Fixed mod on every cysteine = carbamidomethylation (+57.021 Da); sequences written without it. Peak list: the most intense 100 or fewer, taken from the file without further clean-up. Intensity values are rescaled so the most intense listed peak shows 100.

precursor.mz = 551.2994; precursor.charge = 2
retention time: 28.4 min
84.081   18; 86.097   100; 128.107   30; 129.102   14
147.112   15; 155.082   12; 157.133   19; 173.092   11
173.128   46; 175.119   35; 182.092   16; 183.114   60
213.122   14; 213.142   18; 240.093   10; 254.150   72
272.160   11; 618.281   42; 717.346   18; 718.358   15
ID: VTALVGDNGAGK
Posterior probability: 90%
Mods: none
Chemical formula: C46H80N14O17
Theoretical neutral mass: 1100.5826 Da
Error: +1.5 ppm
Intensity explained: 73%
Bond coverage: 4 of 11
Precursor neutral mass: 1100.584 Da
Identified fragments:
  84.081 K-17 immonium
  86.097 L/I immonium
  129.102 y1-18
  147.112 y1
  155.082 TA-18 internal
  173.092 TA internal
  173.128 a2
  183.114 b2-18
  254.150 b3-18
  272.160 b3
  618.281 y7
  717.346 y8

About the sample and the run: Species sampled: Microbacterium sp. LEw-1055. The sample: strain: Viu22. Enzyme used for proteolysis: trypsin. The experiment used Q Exactive HF as its mass spectrometer.